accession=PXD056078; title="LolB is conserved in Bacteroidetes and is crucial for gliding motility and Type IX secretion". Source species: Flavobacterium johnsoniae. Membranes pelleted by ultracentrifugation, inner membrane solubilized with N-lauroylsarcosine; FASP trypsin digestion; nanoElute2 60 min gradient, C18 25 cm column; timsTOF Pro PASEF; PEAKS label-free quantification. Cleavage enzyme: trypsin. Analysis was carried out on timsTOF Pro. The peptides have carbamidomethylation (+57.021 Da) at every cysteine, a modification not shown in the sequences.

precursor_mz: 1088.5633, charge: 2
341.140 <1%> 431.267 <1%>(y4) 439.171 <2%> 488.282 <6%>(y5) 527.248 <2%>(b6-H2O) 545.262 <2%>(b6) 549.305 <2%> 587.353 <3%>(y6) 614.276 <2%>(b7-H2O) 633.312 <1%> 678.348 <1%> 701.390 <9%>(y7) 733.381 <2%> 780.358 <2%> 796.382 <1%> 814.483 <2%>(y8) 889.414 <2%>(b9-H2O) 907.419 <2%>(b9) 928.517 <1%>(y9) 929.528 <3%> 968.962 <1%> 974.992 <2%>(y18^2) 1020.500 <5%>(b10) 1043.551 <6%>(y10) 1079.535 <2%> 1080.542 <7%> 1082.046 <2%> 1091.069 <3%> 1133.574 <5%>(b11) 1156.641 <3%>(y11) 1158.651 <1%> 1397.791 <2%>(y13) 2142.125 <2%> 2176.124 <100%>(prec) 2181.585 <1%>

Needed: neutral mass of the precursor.
2175.112 Da, found by subtracting 1.00728 from the m/z and multiplying the difference by 2.

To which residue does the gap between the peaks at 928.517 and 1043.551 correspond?
Delta = 115.034; match: aspartate (D) (residue mass 115.027).

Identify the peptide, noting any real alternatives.
AGVTESSFQLIDNINVGGQVK
ID confidence: confident
Next best: nothing close